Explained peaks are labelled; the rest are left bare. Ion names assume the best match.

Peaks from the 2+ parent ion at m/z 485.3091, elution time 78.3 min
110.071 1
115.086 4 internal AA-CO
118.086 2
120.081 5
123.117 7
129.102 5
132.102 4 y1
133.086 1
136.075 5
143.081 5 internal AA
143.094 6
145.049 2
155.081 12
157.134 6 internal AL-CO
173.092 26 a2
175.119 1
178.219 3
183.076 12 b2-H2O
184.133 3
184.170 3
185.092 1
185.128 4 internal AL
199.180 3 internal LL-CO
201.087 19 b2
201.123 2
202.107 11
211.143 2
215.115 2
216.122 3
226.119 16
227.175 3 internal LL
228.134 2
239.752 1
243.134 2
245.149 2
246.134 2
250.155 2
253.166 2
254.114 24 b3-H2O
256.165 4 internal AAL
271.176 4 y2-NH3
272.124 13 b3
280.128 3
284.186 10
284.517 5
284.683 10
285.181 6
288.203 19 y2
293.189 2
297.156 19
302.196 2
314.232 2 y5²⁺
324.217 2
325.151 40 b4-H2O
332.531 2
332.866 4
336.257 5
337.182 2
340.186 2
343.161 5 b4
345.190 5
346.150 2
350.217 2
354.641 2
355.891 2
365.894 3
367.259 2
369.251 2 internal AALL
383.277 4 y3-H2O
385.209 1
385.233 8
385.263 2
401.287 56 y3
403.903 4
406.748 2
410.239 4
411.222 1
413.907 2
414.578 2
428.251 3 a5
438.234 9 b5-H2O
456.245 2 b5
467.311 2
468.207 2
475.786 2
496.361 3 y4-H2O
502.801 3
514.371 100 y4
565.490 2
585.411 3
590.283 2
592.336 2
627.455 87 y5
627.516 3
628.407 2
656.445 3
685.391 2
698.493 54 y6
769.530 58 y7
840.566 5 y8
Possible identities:
1) EAAALLIRL	0.99
Modified residues: none
Formula: C44H80N12O12
Calculated mass: 968.6019 Da
Precursor error: +1.8 ppm
Explained intensity: 70%
Backbone bonds with an ion: 8 of 8
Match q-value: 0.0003
Protein's organism: Homo sapiens
Observed mass: 968.604 Da

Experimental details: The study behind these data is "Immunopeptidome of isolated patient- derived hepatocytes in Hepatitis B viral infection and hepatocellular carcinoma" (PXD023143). Organism of origin: Homo sapiens. The sample: extract: HLA-I bound peptides (immunoprecipitation). Digestion enzyme: none used. Spectra were recorded on Orbitrap Fusion Lumos using HCD fragmentation.